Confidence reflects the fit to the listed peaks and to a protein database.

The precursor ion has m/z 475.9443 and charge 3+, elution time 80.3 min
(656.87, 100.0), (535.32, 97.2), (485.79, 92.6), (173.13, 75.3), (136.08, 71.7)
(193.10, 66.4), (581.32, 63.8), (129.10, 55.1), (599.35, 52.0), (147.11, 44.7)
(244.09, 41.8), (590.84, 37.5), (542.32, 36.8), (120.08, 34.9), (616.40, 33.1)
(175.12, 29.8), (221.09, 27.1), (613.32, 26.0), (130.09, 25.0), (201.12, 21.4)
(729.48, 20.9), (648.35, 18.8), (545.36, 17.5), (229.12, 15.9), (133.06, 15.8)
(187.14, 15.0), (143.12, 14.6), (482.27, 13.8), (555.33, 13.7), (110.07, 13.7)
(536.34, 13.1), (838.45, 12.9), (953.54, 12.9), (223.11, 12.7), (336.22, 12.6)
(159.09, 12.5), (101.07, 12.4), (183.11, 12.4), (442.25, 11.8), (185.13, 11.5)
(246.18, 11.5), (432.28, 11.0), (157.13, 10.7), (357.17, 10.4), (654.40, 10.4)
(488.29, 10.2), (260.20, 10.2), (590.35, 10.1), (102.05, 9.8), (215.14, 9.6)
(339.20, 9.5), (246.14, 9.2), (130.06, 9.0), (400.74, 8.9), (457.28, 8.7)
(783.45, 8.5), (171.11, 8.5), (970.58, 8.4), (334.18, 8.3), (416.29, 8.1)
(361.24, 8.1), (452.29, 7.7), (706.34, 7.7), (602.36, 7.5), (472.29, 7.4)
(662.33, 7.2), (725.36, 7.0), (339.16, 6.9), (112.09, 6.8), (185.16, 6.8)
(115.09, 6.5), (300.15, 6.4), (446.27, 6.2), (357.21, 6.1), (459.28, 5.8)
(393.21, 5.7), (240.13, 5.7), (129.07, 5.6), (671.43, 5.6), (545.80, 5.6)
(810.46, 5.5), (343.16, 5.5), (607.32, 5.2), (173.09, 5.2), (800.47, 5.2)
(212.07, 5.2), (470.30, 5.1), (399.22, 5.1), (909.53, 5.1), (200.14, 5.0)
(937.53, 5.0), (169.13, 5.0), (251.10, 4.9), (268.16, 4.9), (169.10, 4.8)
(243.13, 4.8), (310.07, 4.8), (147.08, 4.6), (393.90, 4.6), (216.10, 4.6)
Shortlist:
1) LDQVGLEVLGRAR, probability 0.99
Precursor error: +0.8 ppm; Explained intensity: 37%; Cleavages seen: 10 of 12; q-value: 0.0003; Precursor neutral mass: 1424.811 Da
Marked peaks:
  656.87 y(12)(2+)
  535.32 y(10)(2+)
  485.79 y(9)(2+)
  599.35 y(11)(2+)
  590.84 b(11)(2+)
  175.12 y(1)
  201.12 a(2)
  648.35 y(12)-NH3(2+)
  229.12 b(2)
  555.33 y(5)-NH3
  953.54 y(9)-NH3
  336.22 y(6)(2+)
  101.07 imm. Q
  442.25 y(4)-NH3
  357.17 b(3)
  654.40 y(6)-NH3
  590.35 y(11)-H2O(2+)
  102.05 imm. E
  400.74 y(7)(2+)
  457.28 y(8)(2+)
  783.45 y(7)-NH3
  970.58 y(9)
  339.16 b(3)-H2O
  112.09 imm. R-NH3
  300.15 int(GLE)
  459.28 y(4)
  671.43 y(6)
  800.47 y(7)

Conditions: The sample: organism: Homo sapiens; material: dental calculus (archaeological). The digesting enzyme was trypsin. MS instrument: Q Exactive Plus | fragmentation: HCD.